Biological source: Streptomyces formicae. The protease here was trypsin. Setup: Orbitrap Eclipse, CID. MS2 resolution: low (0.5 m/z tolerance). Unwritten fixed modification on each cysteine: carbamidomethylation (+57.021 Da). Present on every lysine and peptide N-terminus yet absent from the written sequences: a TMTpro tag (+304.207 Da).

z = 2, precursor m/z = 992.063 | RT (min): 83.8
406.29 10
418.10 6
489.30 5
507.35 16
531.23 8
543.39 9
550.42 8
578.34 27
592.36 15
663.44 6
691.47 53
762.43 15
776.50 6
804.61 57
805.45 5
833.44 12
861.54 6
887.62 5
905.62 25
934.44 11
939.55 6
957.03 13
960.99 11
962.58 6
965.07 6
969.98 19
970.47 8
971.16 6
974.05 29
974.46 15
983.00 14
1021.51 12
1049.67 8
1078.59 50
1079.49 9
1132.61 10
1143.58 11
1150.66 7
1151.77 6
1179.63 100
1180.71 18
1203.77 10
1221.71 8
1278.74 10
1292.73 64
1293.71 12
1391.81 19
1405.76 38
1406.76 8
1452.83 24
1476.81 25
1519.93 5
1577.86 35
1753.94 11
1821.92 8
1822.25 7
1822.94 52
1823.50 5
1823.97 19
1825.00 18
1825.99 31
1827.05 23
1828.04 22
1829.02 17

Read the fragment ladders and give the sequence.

The precursor appears at m/z 992.063 with charge 2+; its neutral mass is 1982.111 Da.

y ladder (C-terminus first), start = water + proton (19.018):
y? 592.36: +573.34 = a gap that this step does not resolve
y? 762.43: +170.07 = perhaps A + V, or G + L/I (order unknown)
y? 833.44: +71.01 = A
y? 934.44: +101.00 = T
y? 1021.51: +87.07 = S
y? 1078.59: +57.08 = G
y? 1179.63: +101.04 = T
y? 1292.73: +113.10 = L/I
y? 1405.76: +113.03 = L/I
y? 1476.81: +71.05 = A
y? 1577.86: +101.05 = T
Last y ion to whole peptide (MH+): 405.26 = T with the terminal +304.21

b ladder from the N-terminus, baseline proton = 1.007:
b1 406.29: +405.28 = T with the terminal +304.21
b2 507.35: +101.06 = T
b3 578.34: +70.99 = A
b4 691.47: +113.13 = L/I
b5 804.61: +113.14 = L/I
b6 905.62: +101.01 = T
b7 962.58: +56.96 = G
b8 1049.67: +87.09 = S
b9 1150.66: +100.99 = T
b10 1221.71: +71.05 = A
b11 1278.74: +57.03 = G
b12 1391.81: +113.07 = L/I
b? 1519.93: +128.12 = perhaps Q, or A + G (order unknown)
Interval from the last b ion to the full peptide (MH+ less H2O): 445.18 = a gap that this step does not resolve

That gives TTALLTGSTAGL(128.12 Da)(445.18 Da); these steps do not settle the rest. Each L may be isoleucine.

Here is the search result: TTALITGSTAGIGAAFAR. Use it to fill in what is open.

GA accounts for the 128.12 gap (calc. 128.059).
AFAR accounts for the 445.18 gap (calc. 445.244).
The whole peptide comes to 1982.112 Da, against 1982.111 measured.

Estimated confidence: 99%
Peaks accounted for: 1179.63 is y13, 1292.73 is y14, 804.61 is b5, 691.47 is b4, 1078.59 is y12, 1405.76 is y15, 1577.86 is y17, 578.34 is b3, 1476.81 is y16, 905.62 is b6, 1391.81 is b12, 1180.71 is y13 isotope, 507.35 is b2, 592.36 is y6, 762.43 is y8, 983.00 is prec-H2O²⁺, 1021.51 is y11, 833.44 is y9, 1293.71 is y14 isotope, 934.44 is y10, 1203.77 is b10-H2O, 1132.61 is b9-H2O, 406.29 is b1, 1278.74 is b11, 1079.49 is y12 isotope, 1406.76 is y15 isotope, 550.42 is a3, 1221.71 is b10, 1049.67 is b8, 1150.66 is b9, 1151.77 is b9 isotope, 663.44 is a4, 962.58 is b7, 776.50 is a5, 887.62 is b6-H2O, 489.30 is b2-H2O, 1519.93 is b14, 805.45 is b5 isotope